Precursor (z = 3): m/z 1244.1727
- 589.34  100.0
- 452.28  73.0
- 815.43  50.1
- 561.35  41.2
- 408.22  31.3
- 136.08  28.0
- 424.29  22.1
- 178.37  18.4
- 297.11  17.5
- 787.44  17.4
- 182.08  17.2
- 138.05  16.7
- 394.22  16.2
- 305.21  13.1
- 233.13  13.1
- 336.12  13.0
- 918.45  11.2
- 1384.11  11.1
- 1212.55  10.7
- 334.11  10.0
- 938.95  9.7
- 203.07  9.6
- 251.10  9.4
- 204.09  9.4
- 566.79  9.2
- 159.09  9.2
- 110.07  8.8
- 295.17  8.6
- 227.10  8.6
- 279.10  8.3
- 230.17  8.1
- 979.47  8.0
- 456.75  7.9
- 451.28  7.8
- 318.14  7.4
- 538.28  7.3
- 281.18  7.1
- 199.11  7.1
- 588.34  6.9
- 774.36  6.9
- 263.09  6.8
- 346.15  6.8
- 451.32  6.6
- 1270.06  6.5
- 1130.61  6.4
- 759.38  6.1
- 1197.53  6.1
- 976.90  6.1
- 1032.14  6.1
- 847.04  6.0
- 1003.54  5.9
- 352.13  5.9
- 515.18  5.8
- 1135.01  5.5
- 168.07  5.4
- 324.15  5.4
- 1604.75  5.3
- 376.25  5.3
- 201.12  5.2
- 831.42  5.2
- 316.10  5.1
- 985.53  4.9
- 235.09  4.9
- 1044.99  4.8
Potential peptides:
1. [TMTpro]-FHPEPYGLEDDQRS[Phospho]MGYDDLDYGMMSDY: almost certain, 99%
Chemical formula: C153[13C]7H226N35[15N]2O58PS3
Calculated monoisotopic mass: 3729.4948 Da
Explained intensity: 72%
Backbone bonds with an ion: 10 of 27
Residues the ladder does not order: P3-E4, L8-D11, Q12-M24, M25-S26
Peaks accounted for: {"b2": 589.34, "b1": 452.28, "b4": 815.43, "a2": 561.35, "b4^2": 408.22, "Imm-Y": 136.08, "a1": 424.29, "y2": 297.11, "a4": 787.44, "y1": 182.08, "intact tag": 305.21, "int GYD": 336.12, "b21-H3PO4^2": 1384.11, "b18-H3PO4^2": 1212.55, "int MSD": 334.11, "int SD": 203.07, "b7^2": 566.79, "Imm-H": 110.07, "b2^2": 295.17, "int PE": 227.10, "y2-H2O": 279.10, "b14-H3PO4^2": 979.47, "b5^2": 456.75, "int PYG": 318.14, "b6^2": 538.28, "int PE-CO": 199.11, "int MM": 263.09, "b19-H3PO4^2": 1270.06, "int MGY": 352.13, "y4": 515.18, "int PEP": 324.15, "b11": 1604.75, "int MSD-H2O": 316.10, "int MM-CO": 235.09, "b15-H3PO4^2": 1044.99}

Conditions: The sample is from Mus musculus. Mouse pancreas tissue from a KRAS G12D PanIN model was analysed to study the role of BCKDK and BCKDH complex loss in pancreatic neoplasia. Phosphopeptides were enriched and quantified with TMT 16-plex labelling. Sample details: material: pancreas tissue; extract: phosphopeptide enrichment (Fe-NTA). The protease here was trypsin. Note that the data were acquired on Orbitrap Fusion Lumos with HCD fragmentation.